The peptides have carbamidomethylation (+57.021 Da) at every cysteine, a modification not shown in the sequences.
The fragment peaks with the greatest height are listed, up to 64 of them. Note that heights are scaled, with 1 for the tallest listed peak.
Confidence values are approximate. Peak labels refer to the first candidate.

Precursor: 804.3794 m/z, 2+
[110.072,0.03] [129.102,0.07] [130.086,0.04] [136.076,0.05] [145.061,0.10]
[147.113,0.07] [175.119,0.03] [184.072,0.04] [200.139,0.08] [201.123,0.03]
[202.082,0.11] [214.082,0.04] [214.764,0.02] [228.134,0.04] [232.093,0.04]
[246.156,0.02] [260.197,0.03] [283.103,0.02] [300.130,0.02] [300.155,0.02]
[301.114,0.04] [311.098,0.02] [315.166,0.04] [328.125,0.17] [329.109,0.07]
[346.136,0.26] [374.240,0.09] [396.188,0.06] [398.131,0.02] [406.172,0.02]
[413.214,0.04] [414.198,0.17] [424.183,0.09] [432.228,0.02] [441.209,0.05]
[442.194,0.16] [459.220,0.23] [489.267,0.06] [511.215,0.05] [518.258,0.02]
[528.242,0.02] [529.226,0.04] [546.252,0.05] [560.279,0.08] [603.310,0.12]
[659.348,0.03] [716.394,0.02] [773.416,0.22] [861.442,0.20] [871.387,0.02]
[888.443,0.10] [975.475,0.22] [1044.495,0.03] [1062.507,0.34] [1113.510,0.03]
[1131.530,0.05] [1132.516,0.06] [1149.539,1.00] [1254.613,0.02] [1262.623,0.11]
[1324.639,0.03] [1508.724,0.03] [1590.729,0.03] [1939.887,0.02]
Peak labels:
  129.102 y1-H2O
  130.086 y1-NH3
  145.061 b2
  147.113 y1
  184.072 internal SN-H2O
  200.139 internal NI-CO
  201.123 internal IS
  202.082 internal SN
  214.082 b3-H2O
  228.134 internal NI
  232.093 b3
  260.197 y2
  315.166 internal SNI
  328.125 b4-H2O
  329.109 b4-NH3
  346.136 b4
  374.240 y3
  441.209 b5-H2O
  442.194 b5-NH3
  459.220 b5
  489.267 y4
  518.258 a6
  528.242 b6-H2O
  529.226 b6-NH3
  546.252 b6
  603.310 y5
  716.394 y6
  773.416 y7
  888.443 y8
  975.475 y9
  1044.495 y10-H2O
  1062.507 y10
  1131.530 y11-H2O
  1132.516 y11-NH3
  1149.539 y11
  1262.623 y12
Peptide: SGSNISSSDGLNDNLK
Certainty: secure
Also possible: n/a
Mods: none | Elemental formula: C63H106N20O29 | Calculated monoisotopic mass: 1606.7435 Da | Matched intensity: 77% | Cleavages seen: 14 of 15 | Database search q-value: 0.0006 | Protein match: Methyltransferase-like protein 13 (LOC104211421, A0A1U7V1C0) | Neutral mass: 1606.744 Da | Residues whose order the peaks leave open: S1-G2

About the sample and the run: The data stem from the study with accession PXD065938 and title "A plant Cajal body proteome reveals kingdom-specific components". The sample comes from Nicotiana benthamiana. Sample details: material: leaf; extract: streptavidin-enriched biotinylated proteins; treatment: biotin labelling; method: Q Exactive HF, top7; pooled peak list. The protease used was trypsin. Note that fragments of known charge are reported as if singly charged.